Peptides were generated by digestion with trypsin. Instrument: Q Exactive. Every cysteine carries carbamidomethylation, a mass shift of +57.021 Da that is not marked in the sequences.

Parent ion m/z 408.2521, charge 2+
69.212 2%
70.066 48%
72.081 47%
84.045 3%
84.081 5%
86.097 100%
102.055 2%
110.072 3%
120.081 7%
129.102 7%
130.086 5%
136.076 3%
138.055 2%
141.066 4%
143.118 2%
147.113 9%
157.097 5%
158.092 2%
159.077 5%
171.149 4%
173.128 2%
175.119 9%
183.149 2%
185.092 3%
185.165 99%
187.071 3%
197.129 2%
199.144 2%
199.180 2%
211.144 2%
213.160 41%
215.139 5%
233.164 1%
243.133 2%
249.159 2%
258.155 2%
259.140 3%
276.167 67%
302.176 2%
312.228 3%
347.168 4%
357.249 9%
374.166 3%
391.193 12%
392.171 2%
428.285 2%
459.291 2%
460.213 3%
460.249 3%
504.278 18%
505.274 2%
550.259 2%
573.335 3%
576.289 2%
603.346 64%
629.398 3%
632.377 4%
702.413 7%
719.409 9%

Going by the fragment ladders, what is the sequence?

The precursor has m/z 408.2521 and charge 2+, which gives a neutral mass of 814.490 Da.

y ladder, starting at 19.018 for water plus a proton, read from the C-terminus:
y1 175.119: +156.101 = R
y2 276.167: +101.048 = T
y3 391.193: +115.026 = D
y4 504.278: +113.085 = L/I
y5 603.346: +99.068 = V
y6 702.413: +99.067 = V
Interval from the last y ion to the full peptide (MH+): 113.08 = L/I

b series, N-terminal end first, starting from the mass of a proton (1.007):
b2 213.160: +212.153 = maybe L/I + V; order not shown
b3 312.228: +99.068 = V

Answer: the peptide is LVVIDTR, with calculated mass 814.491 Da. Caveat: nothing in these steps tells L from I.

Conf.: 99%
Marked peaks:
imm V: 72.081
imm L/I: 86.097
y(1)-NH3: 158.092
internal VV-CO: 171.149
y(1): 175.119
a(2): 185.165
internal VV: 199.144
b(2): 213.160
y(2)-H2O: 258.155
y(2)-NH3: 259.140
y(2): 276.167
y(5)++: 302.176
b(3): 312.228
y(3)-NH3: 374.166
y(3): 391.193
y(4): 504.278
y(5): 603.346
y(6): 702.413